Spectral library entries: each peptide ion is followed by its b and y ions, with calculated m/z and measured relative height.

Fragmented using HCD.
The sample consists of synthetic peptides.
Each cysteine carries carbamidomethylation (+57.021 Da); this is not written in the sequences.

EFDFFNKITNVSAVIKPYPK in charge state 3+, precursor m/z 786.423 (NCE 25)
1725.885	2 (b15)
1612.801	3 (b14)
1557.936	2 (y14)
1513.732	6 (b13)
1355.663	9 (b11)
1316.757	2 (y12)
1256.595	13 (b10)
1215.710	4 (y11)
1142.552	11 (b9)
1114.609	2 (y19++)
1101.667	7 (y10)
1057.552	13 (b18++)
1041.075	38 (y18++)
1002.598	100 (y9)
983.562	19 (y17++)
928.420	5 (b7)
915.566	50 (y8)
910.027	32 (y16++)
863.446	6 (b15++)
844.529	50 (y7)
836.493	24 (y15++)
806.904	11 (b14++)
800.325	3 (b6)
779.472	11 (y14++)
757.370	14 (b13++)
745.461	69 (y6)
721.851	16 (b12++)
715.424	15 (y13++)
686.282	9 (b5)
678.335	32 (b11++)
658.882	15 (y12++)
632.377	35 (y5)
628.801	26 (b10++)
608.358	14 (y11++)
571.779	8 (b9++)
551.337	12 (y10++)
539.214	12 (b4)
504.282	39 (y4)
501.803	38 (y9++)
458.287	16 (y8++)
422.768	19 (y7++)
407.229	3 (y3)
392.145	17 (b3)
373.234	5 (y6++)
277.118	15 (b2)
244.166	36 (y2)
147.113	4 (y1)

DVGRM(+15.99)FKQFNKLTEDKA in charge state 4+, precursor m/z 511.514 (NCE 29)
913.449	3 (b15++)
850.424	5 (b7)
740.890	4 (b12++)
734.893	3 (y12++)
722.329	7 (b6)
684.348	49 (b11++)
676.351	28 (y6)
661.359	3 (y11++)
652.000	17 (b16+++)
643.340	5 (y16+++)
620.301	13 (b10++)
610.317	61 (y15+++)
609.302	25 (b15+++)
597.312	16 (y10++)
575.261	3 (b5)
570.959	7 (b14+++)
563.279	100 (b9++)
563.267	100 (y5)
533.282	9 (y9++)
494.262	60 (b12+++)
489.745	11 (b8++)
462.219	15 (y4)
459.748	2 (y8++)
456.568	4 (b11+++)
441.242	2 (y11+++)
428.225	2 (b4)
425.716	5 (b7++)
402.727	4 (y7++)
338.679	11 (y6++)
333.177	19 (y3)
282.137	3 (y5++)
218.150	16 (y2)
215.103	15 (b2)

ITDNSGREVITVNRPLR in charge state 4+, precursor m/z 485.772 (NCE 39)
972.474	3 (b9)
883.481	2 (b16++)
826.939	2 (b15++)
655.400	3 (y5)
643.341	5 (b12++)
609.666	100 (y16+++)
598.859	13 (y10++)
575.983	44 (y15+++)
537.641	61 (y14+++)
534.338	8 (y9++)
499.627	4 (y13+++)
484.804	8 (y8++)
470.616	2 (y12+++)
428.262	6 (y7++)
385.256	19 (y3)
377.738	2 (y6++)
328.204	2 (y5++)
271.182	2 (y4++)
215.139	11 (b2)
175.119	45 (y1)

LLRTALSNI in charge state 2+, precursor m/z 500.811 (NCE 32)
887.531	8 (y8)
869.520	100 (b8)
774.447	19 (y7)
755.477	75 (b7)
668.445	91 (b6)
555.361	71 (b5)
484.324	5 (b4)
435.264	6 (b8++)
383.277	15 (b3)
378.242	7 (b7++)
334.726	5 (b6++)
333.177	7 (y3)
278.184	9 (b5++)
246.145	20 (y2)
227.175	10 (b2)
132.102	45 (y1)